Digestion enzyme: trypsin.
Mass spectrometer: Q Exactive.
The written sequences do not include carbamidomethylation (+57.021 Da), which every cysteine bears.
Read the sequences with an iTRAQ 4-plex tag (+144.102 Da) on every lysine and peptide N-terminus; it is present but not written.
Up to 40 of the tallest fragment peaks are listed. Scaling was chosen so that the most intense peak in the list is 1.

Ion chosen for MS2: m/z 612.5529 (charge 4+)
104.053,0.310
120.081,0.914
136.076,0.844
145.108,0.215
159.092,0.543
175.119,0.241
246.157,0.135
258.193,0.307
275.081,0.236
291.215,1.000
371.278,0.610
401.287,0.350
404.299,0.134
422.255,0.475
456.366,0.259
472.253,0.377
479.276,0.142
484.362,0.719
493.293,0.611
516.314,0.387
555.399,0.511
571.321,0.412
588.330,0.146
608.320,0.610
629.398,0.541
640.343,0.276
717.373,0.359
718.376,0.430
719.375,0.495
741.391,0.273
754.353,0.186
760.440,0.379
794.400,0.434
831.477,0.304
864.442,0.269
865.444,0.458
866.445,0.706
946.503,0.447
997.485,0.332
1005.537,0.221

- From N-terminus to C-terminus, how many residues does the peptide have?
  18 residues in total.

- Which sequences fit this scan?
  LLLAGYDDFNCNIWDAMK [99%]

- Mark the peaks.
  104.05 is Imm-M; 120.08 is Imm-F; 136.08 is Imm-Y; 145.11 is whole tag; 159.09 is Imm-W; 258.19 is b1; 275.08 is int(NC); 291.22 is y1; 371.28 is b2; 422.26 is y2; 456.37 is a3; 484.36 is b3; 493.29 is y3; 555.40 is b4; 608.32 is y4; 794.40 is y5; 1005.54 is b8

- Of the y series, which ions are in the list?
  y1, y2, y3, y4 and y5.

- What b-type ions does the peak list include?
  b1, b2, b3, b4 and b8.

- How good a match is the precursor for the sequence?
  m/z (calc) = 612.5549; error = -3.3 ppm.

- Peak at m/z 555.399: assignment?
  m/z 555.399 is assigned as b4, that is, the first 4 residues (LLLA), charge 1+.